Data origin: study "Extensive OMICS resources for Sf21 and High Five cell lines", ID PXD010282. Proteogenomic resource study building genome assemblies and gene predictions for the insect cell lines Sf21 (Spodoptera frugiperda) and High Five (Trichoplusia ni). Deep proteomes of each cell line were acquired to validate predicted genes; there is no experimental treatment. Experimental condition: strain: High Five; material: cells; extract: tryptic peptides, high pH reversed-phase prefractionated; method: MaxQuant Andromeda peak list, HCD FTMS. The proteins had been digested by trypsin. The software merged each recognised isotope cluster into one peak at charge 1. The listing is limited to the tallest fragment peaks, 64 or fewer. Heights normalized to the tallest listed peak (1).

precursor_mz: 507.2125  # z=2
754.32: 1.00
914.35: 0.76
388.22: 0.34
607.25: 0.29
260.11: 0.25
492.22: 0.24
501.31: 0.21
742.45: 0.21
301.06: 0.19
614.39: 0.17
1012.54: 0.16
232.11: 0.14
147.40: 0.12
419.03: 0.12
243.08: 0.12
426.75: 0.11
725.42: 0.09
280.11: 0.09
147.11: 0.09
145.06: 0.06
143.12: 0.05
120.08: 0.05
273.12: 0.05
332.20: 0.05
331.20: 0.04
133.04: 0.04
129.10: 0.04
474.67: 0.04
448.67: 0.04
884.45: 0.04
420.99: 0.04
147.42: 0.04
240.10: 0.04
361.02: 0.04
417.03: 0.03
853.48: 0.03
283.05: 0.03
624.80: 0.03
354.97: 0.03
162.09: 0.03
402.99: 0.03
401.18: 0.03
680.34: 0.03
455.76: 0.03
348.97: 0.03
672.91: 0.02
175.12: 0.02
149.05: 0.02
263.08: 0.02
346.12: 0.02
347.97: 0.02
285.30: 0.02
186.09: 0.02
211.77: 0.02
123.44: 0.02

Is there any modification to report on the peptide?
Yes, it has carbamidomethylation on C2 and carbamidomethylation on C5.

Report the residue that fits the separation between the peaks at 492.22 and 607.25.
The spacing comes out at 115.03. That corresponds to aspartate (D), residue mass 115.03.

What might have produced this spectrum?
{"VC[+57.0215]FDC[+57.0215]NAK": "99%"}

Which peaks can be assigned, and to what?
147.11 is y1; 332.20 is y3; 492.22 is y4; 607.25 is y5; 754.32 is y6; 914.35 is y7; 260.11 is b2; 129.10 is y1-H2O; 448.67 is y7-H2O^2+; 232.11 is a2; 186.09 is internal NA; 346.12 is internal C[+57.0215]NA; 120.08 is immonium F; 133.04 is immonium C(cam)

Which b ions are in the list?
b2.

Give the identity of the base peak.
mz=754.32; ion=y6; description=the last 6 residues (FDCNAK), charge 1+